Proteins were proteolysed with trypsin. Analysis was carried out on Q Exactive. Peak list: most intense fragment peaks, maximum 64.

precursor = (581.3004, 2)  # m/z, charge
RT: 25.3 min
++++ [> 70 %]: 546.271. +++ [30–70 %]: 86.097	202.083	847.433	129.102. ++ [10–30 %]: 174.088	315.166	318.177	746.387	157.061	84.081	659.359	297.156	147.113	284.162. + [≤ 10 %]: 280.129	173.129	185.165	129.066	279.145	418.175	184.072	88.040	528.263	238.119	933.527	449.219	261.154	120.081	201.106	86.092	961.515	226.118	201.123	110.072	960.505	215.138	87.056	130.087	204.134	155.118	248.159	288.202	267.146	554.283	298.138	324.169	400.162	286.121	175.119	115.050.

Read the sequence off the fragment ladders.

Precursor m/z = 581.3004, charge = 2+, neutral mass = 1160.586 Da.

y fragments, read from the C-terminus, starting with one water and one proton (19.018):
y1 147.113: +128.095 = K
y2 204.134: +57.021 = G
y3 261.154: +57.020 = G
y4 318.177: +57.023 = G
y5 449.219: +131.042 = M
y6 546.271: +97.052 = P
y7 659.359: +113.088 = L/I
y8 746.387: +87.028 = S
y9 847.433: +101.046 = T
MH+ exceeds the last y ion by 314.16, corresponding to a gap (could be K + W, in either order)

Starting from a proton (1.007), the b series reads from the N-terminus:
b2 202.083: +201.076 = a gap (could be N + S, in either order)
b3 315.166: +113.083 = L/I

From these steps alone: [201.076 Da]LTSLPMGGGK. L is written for L/I.

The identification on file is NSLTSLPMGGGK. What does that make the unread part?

- NS: calculated 201.075, observed 201.076
The whole peptide comes to 1160.586 Da, against 1160.586 measured.

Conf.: 99%
Annotated peaks: 546.271 (y(6)); 86.097 (immonium L/I); 202.083 (b(2)); 847.433 (y(9)); 129.102 (y(1)-H2O); 174.088 (a(2)); 315.166 (b(3)); 318.177 (y(4)); 746.387 (y(8)); 84.081 (immonium K-NH3); 659.359 (y(7)); 297.156 (b(3)-H2O); 147.113 (y(1)); 173.129 (int. SL-CO); 184.072 (b(2)-H2O); 449.219 (y(5)); 261.154 (y(3)); 201.123 (int. SL); 215.138 (int. LT); 87.056 (a(1)); 130.087 (y(1)-NH3); 204.134 (y(2)); 298.138 (b(3)-NH3); 400.162 (int. PMGGG); 286.121 (int. PMG); 115.050 (int. GG)